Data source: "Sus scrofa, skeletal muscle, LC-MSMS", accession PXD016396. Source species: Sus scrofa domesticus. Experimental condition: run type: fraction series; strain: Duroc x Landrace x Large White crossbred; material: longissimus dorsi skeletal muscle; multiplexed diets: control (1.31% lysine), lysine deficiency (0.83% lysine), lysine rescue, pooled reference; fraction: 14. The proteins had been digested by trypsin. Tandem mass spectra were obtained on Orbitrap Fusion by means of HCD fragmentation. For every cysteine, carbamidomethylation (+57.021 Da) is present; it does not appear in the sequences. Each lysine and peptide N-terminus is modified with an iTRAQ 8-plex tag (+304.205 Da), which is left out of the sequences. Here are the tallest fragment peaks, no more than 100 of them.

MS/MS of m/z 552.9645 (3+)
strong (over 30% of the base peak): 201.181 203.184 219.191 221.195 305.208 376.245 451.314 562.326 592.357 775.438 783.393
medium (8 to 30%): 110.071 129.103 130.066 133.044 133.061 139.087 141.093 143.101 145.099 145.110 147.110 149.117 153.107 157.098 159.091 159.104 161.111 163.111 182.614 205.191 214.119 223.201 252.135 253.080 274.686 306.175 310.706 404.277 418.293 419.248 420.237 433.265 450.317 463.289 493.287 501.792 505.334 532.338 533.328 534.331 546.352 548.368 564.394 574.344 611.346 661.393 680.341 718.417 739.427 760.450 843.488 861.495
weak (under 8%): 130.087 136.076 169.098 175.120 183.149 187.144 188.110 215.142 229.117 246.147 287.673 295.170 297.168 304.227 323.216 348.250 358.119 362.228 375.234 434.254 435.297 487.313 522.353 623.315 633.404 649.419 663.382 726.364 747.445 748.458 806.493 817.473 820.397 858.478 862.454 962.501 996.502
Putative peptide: AWVGGVGDCK (prob. 99%)
Chemical formula: C59[13C]14H117N19[15N]2O20S | Error: -11.9 ppm | Intensity explained: 31% | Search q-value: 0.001 | Protein: Branched-chain-amino-acid aminotransferase, mitochondrial (BCAT2, A0A8D1P2D0) | Residues: 426-435
Marked peaks:
- immonium C(cam), 133.04
- immonium W, 159.09
- internal VGG, 214.12
- y2 2+, 306.18
- a1, 348.25
- b1, 376.25
- y1, 451.31
- a2, 534.33
- b2, 562.33
- y2, 611.35
- a3, 633.40
- b3, 661.39
- b4, 718.42
- y3, 726.36
- a5, 747.45
- b5, 775.44
- y4, 783.39
- y7, 996.50